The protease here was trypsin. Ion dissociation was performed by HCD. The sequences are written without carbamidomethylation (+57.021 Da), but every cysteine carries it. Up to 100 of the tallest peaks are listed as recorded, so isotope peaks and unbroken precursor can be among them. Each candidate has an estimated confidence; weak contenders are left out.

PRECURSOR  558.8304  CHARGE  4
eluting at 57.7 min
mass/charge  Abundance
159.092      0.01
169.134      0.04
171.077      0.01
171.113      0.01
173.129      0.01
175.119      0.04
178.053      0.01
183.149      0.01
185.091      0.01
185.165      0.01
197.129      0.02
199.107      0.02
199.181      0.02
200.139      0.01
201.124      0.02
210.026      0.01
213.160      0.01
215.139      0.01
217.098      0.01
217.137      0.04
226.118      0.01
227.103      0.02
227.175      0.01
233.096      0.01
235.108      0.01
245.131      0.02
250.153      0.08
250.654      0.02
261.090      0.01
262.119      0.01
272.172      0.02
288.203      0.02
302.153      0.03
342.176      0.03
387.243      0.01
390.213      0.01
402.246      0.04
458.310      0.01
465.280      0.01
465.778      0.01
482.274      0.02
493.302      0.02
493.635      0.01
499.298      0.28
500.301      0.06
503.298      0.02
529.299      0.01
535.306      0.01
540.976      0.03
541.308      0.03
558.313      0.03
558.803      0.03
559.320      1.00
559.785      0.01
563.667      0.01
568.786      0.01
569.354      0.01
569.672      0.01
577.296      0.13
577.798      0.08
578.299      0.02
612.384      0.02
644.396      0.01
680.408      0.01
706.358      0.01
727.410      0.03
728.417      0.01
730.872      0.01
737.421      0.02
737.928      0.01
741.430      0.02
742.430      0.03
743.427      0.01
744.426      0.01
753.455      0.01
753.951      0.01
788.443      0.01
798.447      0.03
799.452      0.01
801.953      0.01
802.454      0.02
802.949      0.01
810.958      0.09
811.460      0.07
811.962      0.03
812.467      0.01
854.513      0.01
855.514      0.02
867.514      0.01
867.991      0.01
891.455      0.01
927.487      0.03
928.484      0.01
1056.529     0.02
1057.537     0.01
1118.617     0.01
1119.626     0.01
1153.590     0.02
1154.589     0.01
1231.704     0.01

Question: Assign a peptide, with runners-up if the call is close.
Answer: FNKIKKLTAKDFADIPNLR - 0.90

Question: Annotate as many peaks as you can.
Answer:
y4	499.298
b14(2+)	810.958
y4(2+)	250.153
b14(2+)+i	811.460
y4+i	500.301
y1	175.119
y3	402.246
b14(2+)+2i	811.962
y6	727.410
b14(3+)	540.976
b14(3+)+i	541.308
y7	798.447
y5	612.384
y2	288.203
y4(2+)+i	250.654
b14-NH3(2+)	802.454
int(LT-H2O)	197.129
b4	503.298
y4-NH3	482.274
b2	262.119
b11(2+)	644.396
y6+i	728.417
b13(2+)	753.455
int(LT)	215.139
b14-H2O(2+)	801.953
b13(2+)+i	753.951
b14-NH3(2+)+i	802.949
int(AK)	200.139
b3	390.213
y7+i	799.452
b14(2+)+3i	812.467

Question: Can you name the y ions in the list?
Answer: y1, y2, y3, y4, y5, y6 and y7.

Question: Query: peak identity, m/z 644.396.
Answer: m/z 644.396 = b11(2+); the first 11 residues (FNKIKKLTAKD), charge 2+.

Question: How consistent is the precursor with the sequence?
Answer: Calculated m/z 558.8270 implies an error of +6.0 ppm.